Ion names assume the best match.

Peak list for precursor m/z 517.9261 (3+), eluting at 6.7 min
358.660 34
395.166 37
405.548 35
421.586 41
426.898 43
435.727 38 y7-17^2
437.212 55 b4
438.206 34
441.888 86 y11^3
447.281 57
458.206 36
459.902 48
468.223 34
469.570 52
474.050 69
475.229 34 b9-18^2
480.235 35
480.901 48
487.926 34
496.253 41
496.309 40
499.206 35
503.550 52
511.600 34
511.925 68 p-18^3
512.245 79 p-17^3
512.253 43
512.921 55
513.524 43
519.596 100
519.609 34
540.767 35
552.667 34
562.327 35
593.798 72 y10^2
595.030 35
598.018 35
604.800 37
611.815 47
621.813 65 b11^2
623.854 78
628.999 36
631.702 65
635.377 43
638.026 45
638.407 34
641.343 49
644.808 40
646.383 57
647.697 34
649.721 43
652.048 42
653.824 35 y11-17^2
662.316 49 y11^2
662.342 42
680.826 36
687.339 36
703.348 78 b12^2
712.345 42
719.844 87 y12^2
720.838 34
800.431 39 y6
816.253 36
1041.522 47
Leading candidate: LDHANNSSKKFYQ - 0.99
Mods: none
Elemental formula: C68H102N20O22
Bond coverage: 7 of 12
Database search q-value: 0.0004
From protein: Trifunctional enzyme subunit alpha, mitochondrial (Hadha, Q8BMS1)
Species: Mus musculus
Observed mass: 1550.756 Da
Order taken from the database: N5-S7, S8-F11

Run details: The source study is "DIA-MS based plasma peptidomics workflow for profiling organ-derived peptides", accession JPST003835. The sample was sourced from Mus musculus. Sample details: material: liver; extract: endogenous peptide extract. Digestion protocol: none (no protease). Run on timsTOF HT.